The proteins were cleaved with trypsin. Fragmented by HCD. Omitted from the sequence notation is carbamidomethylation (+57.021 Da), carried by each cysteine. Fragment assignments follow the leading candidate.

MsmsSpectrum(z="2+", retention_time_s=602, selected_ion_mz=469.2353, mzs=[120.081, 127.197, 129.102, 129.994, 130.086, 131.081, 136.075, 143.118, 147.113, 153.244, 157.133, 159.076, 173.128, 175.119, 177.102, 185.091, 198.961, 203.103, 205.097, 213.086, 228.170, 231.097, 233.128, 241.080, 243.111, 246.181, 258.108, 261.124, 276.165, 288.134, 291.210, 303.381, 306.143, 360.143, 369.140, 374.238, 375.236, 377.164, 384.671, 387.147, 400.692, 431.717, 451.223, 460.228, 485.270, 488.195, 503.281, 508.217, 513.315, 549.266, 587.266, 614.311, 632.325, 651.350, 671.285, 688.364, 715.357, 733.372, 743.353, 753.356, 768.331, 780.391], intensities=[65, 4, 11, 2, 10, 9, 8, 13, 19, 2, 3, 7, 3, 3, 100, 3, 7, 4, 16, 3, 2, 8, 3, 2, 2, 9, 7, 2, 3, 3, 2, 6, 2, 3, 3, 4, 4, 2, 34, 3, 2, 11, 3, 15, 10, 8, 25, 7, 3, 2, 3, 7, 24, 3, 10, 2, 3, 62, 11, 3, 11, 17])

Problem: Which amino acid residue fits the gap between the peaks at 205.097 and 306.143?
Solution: A difference of 101.046 is observed; it matches threonine (T), residue mass 101.048.

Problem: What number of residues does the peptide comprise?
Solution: Length: 8 residues.

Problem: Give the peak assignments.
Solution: 147.113 (y(1)+) | 246.181 (y(2)+) | 374.238 (y(3)+) | 503.281 (y(4)+) | 632.325 (y(5)+) | 733.372 (y(6)+) | 205.097 (b(2)+) | 306.143 (b(3)+) | 129.102 (y(1)-H2O+) | 130.086 (y(1)-NH3+) | 228.170 (y(2)-H2O+) | 485.270 (y(4)-H2O+) | 614.311 (y(5)-H2O+) | 715.357 (y(6)-H2O+) | 431.717 (y(7)-H2O++) | 288.134 (b(3)-H2O+) | 177.102 (a(2)+) | 460.228 (prec-H2O++) | 203.103 (int TE-CO) | 213.086 (int TE-H2O) | 231.097 (int TE) | 258.108 (int EQ) | 488.195 (int TEEQ) | 120.081 (imm F)

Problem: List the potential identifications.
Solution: {"GFTEEQVK": "99%"}

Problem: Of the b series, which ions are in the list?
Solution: b2 and b3.